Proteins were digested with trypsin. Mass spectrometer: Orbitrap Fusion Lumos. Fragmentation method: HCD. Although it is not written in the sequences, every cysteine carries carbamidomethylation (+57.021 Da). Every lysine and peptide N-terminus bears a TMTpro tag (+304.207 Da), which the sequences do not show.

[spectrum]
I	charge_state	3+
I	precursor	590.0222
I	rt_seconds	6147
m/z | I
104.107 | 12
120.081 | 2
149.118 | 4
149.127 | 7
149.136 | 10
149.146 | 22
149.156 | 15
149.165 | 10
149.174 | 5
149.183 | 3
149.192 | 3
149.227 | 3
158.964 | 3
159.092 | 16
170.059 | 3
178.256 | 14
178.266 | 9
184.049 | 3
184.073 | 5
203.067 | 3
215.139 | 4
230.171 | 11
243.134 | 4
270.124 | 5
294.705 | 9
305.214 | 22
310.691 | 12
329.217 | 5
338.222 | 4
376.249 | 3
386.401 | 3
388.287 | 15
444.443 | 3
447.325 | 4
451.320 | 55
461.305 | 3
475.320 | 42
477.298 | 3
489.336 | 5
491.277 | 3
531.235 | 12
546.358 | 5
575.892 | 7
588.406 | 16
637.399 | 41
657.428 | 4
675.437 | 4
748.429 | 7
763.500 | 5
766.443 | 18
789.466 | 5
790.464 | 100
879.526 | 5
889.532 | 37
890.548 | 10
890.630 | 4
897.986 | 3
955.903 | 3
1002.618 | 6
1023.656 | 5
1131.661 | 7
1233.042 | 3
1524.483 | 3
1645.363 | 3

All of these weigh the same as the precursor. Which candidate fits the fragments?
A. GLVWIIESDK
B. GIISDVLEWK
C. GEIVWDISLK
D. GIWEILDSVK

B, which is GIISDVLEWK. Matched b and y ions by option: 2 for A, 11 for B, 2 for C and 2 for D.

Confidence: firm, 99%
Peak annotations: y1 = 451.32, y2 = 637.40, y3 = 766.44, y4 = 879.53, b2 = 475.32, b3 = 588.41, b4 = 675.44, b5 = 790.46, b6 = 889.53, b7 = 1002.62, b8 = 1131.66, y2-NH3^2+ = 310.69, y3-H2O = 748.43, b4-H2O = 657.43, a2 = 447.33, SD internal = 203.07, LE-CO internal = 215.14, LE internal = 243.13, imm(W) = 159.09, intact tag = 305.21